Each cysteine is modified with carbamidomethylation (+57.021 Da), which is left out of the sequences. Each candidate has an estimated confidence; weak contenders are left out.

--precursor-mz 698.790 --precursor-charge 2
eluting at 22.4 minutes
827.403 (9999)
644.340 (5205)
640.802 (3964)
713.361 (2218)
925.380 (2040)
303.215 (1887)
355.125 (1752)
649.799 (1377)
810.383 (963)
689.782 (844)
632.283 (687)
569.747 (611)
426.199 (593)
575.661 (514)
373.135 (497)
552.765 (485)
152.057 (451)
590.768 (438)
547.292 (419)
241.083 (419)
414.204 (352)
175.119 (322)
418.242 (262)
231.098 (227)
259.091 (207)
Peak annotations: 175.119 [y1], 303.215 [y2], 418.242 [y3], 547.292 [y4], 644.340 [y5], 925.380 [y7], 569.747 [y9++], 259.091 [b2], 373.135 [b3], 713.361 [y6-H3PO4], 827.403 [y7-H3PO4], 414.204 [y7-H3PO4++], 241.083 [b2-H2O], 355.125 [b3-H2O], 231.098 [a2], 649.799 [prec-H3PO4++], 689.782 [prec-H2O++]
Proposed peptide: EENVNS[+79.9663]PEDKR [99%]
Monoisotopic mass: 1395.5668 Da; Explained intensity: 78%; Bond coverage: 8 of 10; Source protein: Transcriptional regulator ATRX (Atrx, Q61687); Taxon: Mus musculus; Precursor neutral mass: 1395.565 Da; Order taken from the database: N5-S6

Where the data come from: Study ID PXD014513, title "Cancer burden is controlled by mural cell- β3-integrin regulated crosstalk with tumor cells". Species of origin: Mus musculus. The sample: extract: TiO2 phosphopeptide enrichment. Enzyme used for proteolysis: trypsin. The instrument used was Q Exactive Plus.